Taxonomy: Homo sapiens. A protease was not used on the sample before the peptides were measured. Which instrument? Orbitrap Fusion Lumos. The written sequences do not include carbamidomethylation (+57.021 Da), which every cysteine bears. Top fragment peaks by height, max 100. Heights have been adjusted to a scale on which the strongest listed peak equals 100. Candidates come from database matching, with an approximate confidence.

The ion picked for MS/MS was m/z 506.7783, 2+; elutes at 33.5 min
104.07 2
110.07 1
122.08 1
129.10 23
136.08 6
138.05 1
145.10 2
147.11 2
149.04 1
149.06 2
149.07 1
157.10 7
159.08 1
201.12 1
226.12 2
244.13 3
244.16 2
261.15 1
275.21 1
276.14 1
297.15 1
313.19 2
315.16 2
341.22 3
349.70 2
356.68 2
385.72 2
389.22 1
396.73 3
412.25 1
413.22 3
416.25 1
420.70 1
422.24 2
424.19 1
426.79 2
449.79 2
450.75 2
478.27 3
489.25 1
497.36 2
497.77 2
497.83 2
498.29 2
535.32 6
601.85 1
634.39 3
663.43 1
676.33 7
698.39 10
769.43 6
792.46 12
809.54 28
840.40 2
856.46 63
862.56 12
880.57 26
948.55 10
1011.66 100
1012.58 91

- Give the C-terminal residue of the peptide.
  The residue is lysine (K).

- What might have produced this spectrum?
  GVSAYLM(+15.99)KK (very high)

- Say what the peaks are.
  129.10: a2, 136.08: imm. Y, 147.11: y1, 157.10: b2, 226.12: b3-H2O, 244.13: b3, 275.21: y2, 297.15: b4-H2O, 315.16: b4, 349.70: y5 2+, 389.22: LM(+15.99)K internal, 422.24: y3, 424.19: YLM(+15.99) internal, 478.27: y8 2+, 497.77: parent-H2O 2+, 535.32: y4, 634.39: y5-CH4SO, 698.39: y5, 769.43: y6, 792.46: y7-CH4SO, 856.46: y7

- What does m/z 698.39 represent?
  m/z 698.39 is labelled y5, which refers to the last 5 residues (YLMKK), charge 1+.

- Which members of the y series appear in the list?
  y1, y2, y3, y4, y5, y6, y7 and y8.

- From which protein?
  Spindlin-4 (SPIN4, Q56A73), residues 13 to 21.

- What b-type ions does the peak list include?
  b2, b3 and b4.